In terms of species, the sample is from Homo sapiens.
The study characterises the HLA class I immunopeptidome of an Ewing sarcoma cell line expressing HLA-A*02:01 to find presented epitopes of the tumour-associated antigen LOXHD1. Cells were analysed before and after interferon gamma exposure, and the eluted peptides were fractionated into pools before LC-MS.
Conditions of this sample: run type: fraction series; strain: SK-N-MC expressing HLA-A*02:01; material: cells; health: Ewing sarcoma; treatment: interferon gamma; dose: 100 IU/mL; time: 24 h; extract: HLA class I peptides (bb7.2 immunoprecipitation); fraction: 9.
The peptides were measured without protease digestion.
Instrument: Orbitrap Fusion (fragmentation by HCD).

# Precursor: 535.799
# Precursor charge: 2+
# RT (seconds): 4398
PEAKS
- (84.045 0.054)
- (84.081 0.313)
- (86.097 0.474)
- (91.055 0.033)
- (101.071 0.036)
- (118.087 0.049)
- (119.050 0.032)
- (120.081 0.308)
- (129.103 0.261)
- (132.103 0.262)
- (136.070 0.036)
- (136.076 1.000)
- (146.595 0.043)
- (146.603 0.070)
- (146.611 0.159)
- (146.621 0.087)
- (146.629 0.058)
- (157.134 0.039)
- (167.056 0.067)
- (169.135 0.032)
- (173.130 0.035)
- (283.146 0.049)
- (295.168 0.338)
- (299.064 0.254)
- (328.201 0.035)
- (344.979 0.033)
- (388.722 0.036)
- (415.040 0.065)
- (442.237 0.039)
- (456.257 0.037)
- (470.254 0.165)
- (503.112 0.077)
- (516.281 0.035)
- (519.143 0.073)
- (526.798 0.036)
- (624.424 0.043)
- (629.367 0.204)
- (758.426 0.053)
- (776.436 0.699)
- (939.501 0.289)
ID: KQASTLFYL
Reliability: firm
Intensity explained: 73%
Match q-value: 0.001
Taxon: Homo sapiens
Observed mass: 1069.583 Da
Order not fixed by the main ion series: K1-A3, S4-T5
Peak annotations: 132.103 y1+; 295.168 y2+; 442.237 y3+; 328.201 b3+; 516.281 b5+; 629.367 b6+; 776.436 b7+; 388.722 b7++; 939.501 b8+; 470.254 b8++; 758.426 b7-H2O+; 526.798 parent-H2O++; 84.045 Imm-Q-NH3; 84.081 Imm-K-NH3; 86.097 Imm-L/I; 101.071 Imm-Q; 120.081 Imm-F; 136.076 Imm-Y